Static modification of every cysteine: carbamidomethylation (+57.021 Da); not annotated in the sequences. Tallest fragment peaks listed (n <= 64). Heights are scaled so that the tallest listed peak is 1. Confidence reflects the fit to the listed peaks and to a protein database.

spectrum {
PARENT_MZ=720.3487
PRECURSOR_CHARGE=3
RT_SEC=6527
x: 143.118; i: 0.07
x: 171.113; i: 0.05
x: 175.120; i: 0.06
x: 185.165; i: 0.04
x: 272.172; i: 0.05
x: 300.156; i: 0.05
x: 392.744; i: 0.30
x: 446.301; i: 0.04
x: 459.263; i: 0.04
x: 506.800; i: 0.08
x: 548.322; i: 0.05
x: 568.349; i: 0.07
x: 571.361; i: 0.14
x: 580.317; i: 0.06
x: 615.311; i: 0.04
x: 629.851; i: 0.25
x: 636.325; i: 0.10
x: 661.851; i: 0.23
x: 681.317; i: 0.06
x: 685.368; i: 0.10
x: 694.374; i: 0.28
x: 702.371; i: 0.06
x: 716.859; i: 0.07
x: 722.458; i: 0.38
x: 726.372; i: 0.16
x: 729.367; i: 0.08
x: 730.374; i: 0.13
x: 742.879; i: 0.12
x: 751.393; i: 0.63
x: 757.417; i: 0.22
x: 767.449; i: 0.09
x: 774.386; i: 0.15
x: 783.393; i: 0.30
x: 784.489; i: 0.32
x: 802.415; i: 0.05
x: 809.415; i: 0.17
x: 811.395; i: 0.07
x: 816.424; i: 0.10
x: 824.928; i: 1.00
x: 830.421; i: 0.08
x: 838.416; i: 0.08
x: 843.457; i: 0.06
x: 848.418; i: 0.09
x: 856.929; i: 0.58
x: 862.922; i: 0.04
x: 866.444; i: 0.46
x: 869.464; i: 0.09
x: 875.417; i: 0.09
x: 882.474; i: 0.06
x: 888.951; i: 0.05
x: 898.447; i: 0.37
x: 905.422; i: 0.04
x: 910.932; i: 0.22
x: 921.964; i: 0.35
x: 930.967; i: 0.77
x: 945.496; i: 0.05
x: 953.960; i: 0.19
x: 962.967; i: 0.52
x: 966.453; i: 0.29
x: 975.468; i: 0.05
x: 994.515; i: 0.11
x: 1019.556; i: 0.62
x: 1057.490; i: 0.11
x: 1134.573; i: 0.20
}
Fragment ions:
a_2	143.118
b_2	171.113
y_1	175.120
b_3	300.156
y_7++	392.744
y_9++	506.800
y_10-CH4SO++	548.322
y_5	571.361
y_10++	580.317
y_11-CH4SO++	629.851
y_11++	661.851
y_12-CH4SO++	694.374
y_12++	726.372
y_13-CH4SO++	751.393
y_7-NH3	767.449
y_13-H2O++	774.386
y_13++	783.393
y_7	784.489
y_14-CH4SO++	824.928
y_14-NH3++	848.418
y_14++	856.929
y_8-NH3	882.474
Candidate: AVEM[Oxidation]FNEYM[Oxidation]LDGRPISVR (confidence 0.99)
Monoisotopic mass: 2158.0187 Da
Error: +2.6 ppm
Bonds covered: 11 of 17
Protein match: Gbp1p protein, putative (BN1205_072100, B9PLQ7)
Position in protein: 271-288

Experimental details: The study covers Homo sapiens and Toxoplasma gondii RH. Recorded for this sample: strain: RH AP2XII-1 mAID / AP2XI-2 mAID; material: infected human foreskin fibroblast cells; genotype: AP2XII-1 and AP2XI-2 conditional double knockdown (auxin-inducible degron); treatment: indole-3-acetic acid (AP2 depletion); time: 48 h; medium: DMEM with 10% fetal bovine serum. Cleaved with trypsin. Note that the instrument was Q Exactive HF.